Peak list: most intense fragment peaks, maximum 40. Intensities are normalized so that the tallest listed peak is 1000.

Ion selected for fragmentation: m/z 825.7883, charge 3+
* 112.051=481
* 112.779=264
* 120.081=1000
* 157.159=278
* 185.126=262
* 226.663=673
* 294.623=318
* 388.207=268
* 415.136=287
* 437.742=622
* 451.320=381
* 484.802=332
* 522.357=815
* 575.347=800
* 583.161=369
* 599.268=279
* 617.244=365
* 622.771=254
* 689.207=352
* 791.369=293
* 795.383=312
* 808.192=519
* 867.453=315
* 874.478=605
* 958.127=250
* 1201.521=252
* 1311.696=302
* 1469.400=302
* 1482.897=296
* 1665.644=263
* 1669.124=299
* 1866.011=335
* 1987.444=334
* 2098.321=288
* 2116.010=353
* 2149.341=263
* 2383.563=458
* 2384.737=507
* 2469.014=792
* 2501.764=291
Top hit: (tmtpro)-QAAPCVLFFDELDSIAK(tmtpro)
Posterior probability: 90%
Modified residues: a TMTpro tag on the N-terminus and a TMTpro tag on K17
Chemical formula: C101[13C]14H181N21[15N]4O32S
Precursor mass error: +2.2 ppm
Explained intensity: 22%
Cleavages seen: 4 of 16
Measured neutral mass: 2474.343 Da
Residues the ladder does not order: Q1-A3, P4-V6, L7-I15
Marked peaks:
120.081  imm(F)
522.357  y2
575.347  b3
874.478  b6
451.320  y1

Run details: In terms of species, the sample is from Homo sapiens. Sample details: strain: LNCaP; material: nuclear lysate. Enzyme used for proteolysis: trypsin. Precursors were fragmented using HCD; instrument: Orbitrap Exploris 480.